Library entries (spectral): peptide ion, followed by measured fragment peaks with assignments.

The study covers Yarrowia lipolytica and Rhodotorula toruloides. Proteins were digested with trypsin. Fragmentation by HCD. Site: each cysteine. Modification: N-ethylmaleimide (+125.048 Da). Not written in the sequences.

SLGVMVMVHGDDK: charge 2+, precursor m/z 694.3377
  (110.071 19) = imm H
  (120.080 20)
  (136.075 20)
  (147.112 14) = y(1)
  (148.205 17)
  (148.215 24)
  (148.227 41)
  (150.058 14)
  (173.128 22) = a(2)
  (178.315 18)
  (215.139 17)
  (235.107 15)
  (258.144 21) = b(3)
  (343.196 16)
  (500.756 23)
  (512.229 26)
  (516.288 18)
  (540.246 15)
  (548.761 15)
  (552.745 25)
  (553.248 30)
  (553.750 100)
  (554.272 14)
  (562.253 15)
  (562.755 51)
  (591.809 27)
  (619.294 22)
  (684.827 31)
  (767.390 24)
  (801.354 20) = y(7)
  (838.427 34)
  (900.431 20) = y(8)
  (1030.562 22)
  (1031.479 51) = y(9)
  (1076.533 16)
  (1106.486 43)
  (1123.507 21)
  (1124.501 44)
  (1129.588 21)
  (1187.534 20) = y(11)
Certainty: almost certain

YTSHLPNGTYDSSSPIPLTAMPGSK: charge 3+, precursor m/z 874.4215
  (136.074 19) = imm Y
  (178.310 7)
  (178.330 7)
  (183.148 21) = LP-CO internal
  (211.142 10) = LP internal
  (279.096 4) = YD internal
  (383.223 5)
  (388.218 37) = y(4)
  (438.273 4)
  (442.239 10) = y(9)-H2O^2+
  (451.243 32) = y(9)^2+
  (489.207 6) = b(4)
  (514.268 6) = PLTAM internal
  (519.257 7) = y(5)
  (574.298 5) = a(5)
  (590.300 7) = y(6)
  (602.292 16) = b(5)
  (625.281 7) = b(11)^2+
  (668.803 4) = b(12)^2+
  (691.343 24) = y(7)
  (737.814 7)
  (746.816 7) = b(14)-H2O^2+
  (795.354 6) = b(15)-H2O^2+
  (813.405 4)
  (865.405 12)
  (901.275 4)
  (901.479 100) = y(9)
  (971.455 9) = b(9)
  (1014.558 5) = y(10)
  (1103.518 9)
  (1104.517 10)
  (1111.615 50) = y(11)
  (1134.516 5) = b(10)
  (1198.653 5) = y(12)
  (1249.557 7) = b(11)
  (1336.576 5) = b(12)
  (1405.590 5) = b(13)-H2O
  (1492.635 11) = b(14)-H2O
  (1510.648 10) = b(14)
  (1720.787 10) = b(16)
Certainty: almost certain

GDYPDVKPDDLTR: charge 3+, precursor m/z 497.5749
  (110.071 4)
  (120.080 5)
  (127.050 7)
  (129.102 26)
  (136.075 100) = imm Y
  (173.055 4) = b(2)
  (175.118 8) = y(1)
  (178.328 4)
  (213.087 24) = PD internal
  (228.170 8) = VK internal
  (290.114 3)
  (312.155 18) = PDV internal
  (326.668 7)
  (336.119 4) = b(3)
  (358.682 8) = y(6)^2+
  (385.871 48) = y(10)^3+
  (389.251 7) = y(3)
  (422.730 9) = y(7)^2+
  (440.237 10)
  (444.292 6)
  (456.733 4)
  (465.739 16)
  (472.264 14) = y(8)^2+
  (488.731 5)
  (504.277 19) = y(4)
  (529.777 17) = y(9)^2+
  (573.338 5)
  (578.304 96) = y(10)^2+
  (619.303 10) = y(5)
  (652.330 3) = PDVKPD internal
  (659.835 11) = y(11)^2+
  (675.387 4)
  (698.346 3) = y(6)-H2O
  (716.357 79) = y(6)
  (732.407 9)
  (844.450 5) = y(7)
  (847.431 7)
  (857.413 3)
  (943.517 5) = y(8)
  (1058.537 3) = y(9)
Certainty: almost certain